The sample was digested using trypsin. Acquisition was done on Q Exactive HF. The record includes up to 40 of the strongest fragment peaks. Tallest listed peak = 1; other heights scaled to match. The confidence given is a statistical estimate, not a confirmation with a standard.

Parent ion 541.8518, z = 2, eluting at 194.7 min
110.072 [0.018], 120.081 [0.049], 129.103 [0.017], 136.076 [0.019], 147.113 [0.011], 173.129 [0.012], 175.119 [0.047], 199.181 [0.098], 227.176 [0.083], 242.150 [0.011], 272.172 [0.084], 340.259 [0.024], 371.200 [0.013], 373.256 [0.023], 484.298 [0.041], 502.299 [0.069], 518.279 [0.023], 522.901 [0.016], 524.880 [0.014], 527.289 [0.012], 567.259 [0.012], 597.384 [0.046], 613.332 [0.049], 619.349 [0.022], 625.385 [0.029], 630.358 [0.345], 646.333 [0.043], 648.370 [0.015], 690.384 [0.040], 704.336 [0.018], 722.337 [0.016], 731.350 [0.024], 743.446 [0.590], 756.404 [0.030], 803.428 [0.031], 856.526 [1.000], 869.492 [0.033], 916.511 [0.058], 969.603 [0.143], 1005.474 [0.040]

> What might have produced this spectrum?
LLLLQEVVR (very high, 99%)

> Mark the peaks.
- 175.119: y1
- 199.181: a2
- 227.176: b2
- 242.150: int(LQ)
- 340.259: b3
- 373.256: y3
- 502.299: y4
- 613.332: y5-NH3
- 630.358: y5
- 743.446: y6
- 856.526: y7
- 969.603: y8

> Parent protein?
Conserved oligomeric Golgi complex subunit 5 helical domain-containing protein (BN1205_000630, A0A125YRR0, Toxoplasma gondii), residues 286 to 294.